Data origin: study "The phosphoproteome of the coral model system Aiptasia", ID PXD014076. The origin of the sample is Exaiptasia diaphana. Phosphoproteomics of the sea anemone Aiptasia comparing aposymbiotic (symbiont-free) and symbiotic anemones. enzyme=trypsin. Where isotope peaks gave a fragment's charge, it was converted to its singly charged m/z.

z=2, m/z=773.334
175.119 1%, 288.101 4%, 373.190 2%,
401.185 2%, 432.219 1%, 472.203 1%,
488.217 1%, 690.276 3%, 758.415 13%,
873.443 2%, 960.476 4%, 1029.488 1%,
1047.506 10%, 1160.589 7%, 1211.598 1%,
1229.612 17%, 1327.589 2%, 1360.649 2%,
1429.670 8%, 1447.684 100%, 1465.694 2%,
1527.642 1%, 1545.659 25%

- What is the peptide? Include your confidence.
  SMS[Phospho]LSSDPTKQER
Confidence: 95%

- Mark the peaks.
  y1+ at 175.119 | y3+ at 432.219 | y6+ at 758.415 | y7+ at 873.443 | y8+ at 960.476 | y9+ at 1047.506 | y10+ at 1160.589 | y11+ at 1327.589 | y9-H2O+ at 1029.488 | y11-H3PO4+ at 1229.612 | y12-H3PO4+ at 1360.649 | b3-H3PO4+ at 288.101 | b4-H3PO4+ at 401.185 | b5-H3PO4+ at 488.217 | b7-H3PO4+ at 690.276 | precursor+ at 1545.659

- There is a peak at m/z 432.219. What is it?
  The m/z 432.219 peak is y3+, meaning the last 3 residues (QER), charge 1+.

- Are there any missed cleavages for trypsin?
  1, namely after K10.